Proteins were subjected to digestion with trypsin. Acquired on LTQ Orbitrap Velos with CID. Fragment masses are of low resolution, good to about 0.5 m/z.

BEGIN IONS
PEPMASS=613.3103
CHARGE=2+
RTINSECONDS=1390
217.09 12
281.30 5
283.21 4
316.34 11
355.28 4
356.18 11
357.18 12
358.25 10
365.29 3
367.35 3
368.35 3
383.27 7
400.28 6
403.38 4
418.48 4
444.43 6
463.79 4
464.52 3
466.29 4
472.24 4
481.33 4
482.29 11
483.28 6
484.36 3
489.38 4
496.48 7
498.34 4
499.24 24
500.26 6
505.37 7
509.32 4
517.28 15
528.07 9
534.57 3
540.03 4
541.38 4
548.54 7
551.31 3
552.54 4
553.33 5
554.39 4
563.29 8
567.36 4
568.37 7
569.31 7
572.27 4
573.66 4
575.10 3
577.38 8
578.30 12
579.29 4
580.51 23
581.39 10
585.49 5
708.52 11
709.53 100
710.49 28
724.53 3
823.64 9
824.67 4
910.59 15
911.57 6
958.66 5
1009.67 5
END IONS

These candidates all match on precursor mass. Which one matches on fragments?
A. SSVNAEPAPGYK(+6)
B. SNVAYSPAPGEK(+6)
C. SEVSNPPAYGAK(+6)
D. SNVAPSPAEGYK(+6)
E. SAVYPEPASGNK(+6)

C, sequence SEVSNPPAYGAK(+6). Match counts for b and y ions: 4 for A, 1 for B, 13 for C, 5 for D and 7 for E.

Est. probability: 99%
Fragment matches: b2 = 217.09; y3 = 281.30; b3 = 316.34; b4 = 403.38; y4 = 444.43; a5 = 489.38; y5-NH3 = 498.34; b5-H2O = 499.24; b5 = 517.28; y7 = 709.53; y7 M+1 = 710.49; y8 = 823.64; y8 M+1 = 824.67; y9 = 910.59; y9 M+1 = 911.57; y10 = 1009.67